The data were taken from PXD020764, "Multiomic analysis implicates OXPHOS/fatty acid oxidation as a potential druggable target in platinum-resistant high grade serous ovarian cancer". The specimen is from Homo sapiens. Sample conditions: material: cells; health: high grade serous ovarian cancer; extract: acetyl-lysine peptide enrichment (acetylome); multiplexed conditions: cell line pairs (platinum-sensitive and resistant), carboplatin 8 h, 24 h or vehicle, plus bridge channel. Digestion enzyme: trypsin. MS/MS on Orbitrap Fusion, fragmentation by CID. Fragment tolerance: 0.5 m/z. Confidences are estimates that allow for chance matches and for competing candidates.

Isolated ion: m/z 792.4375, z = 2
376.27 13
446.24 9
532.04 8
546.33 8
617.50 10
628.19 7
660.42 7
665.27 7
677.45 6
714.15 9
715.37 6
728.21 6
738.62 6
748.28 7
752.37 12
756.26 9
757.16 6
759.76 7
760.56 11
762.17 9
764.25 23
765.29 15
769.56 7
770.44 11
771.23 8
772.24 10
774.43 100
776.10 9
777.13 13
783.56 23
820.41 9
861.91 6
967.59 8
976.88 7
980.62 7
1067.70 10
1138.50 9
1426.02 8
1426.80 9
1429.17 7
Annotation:
783.56  prec-H2O++
764.25  y4
376.27  y1
617.50  y3
1067.70  y7
446.24  b2
820.41  b6
1138.50  y8
967.59  b7
546.33  y2
980.62  y6
Top candidate: [TMT6plex]-SEASSEFAK[Acetyl]K[TMT6plex]
Confidence: near certain, 99%
Mods: a TMT 6/10/11-plex tag on the N-terminus, acetylation on K9 and a TMT 6/10/11-plex tag on K10; Calculated mass: 1582.8608 Da; Matched intensity: 28%; Cleavages seen: 7 of 9; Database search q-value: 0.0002; From protein: Pre-mRNA-splicing factor ATP-dependent RNA helicase PRP16 (DHX38, Q92620); Location: 513-522; Precursor neutral mass: 1582.860 Da; Order not fixed by the main ion series: S1-E2, S5-E6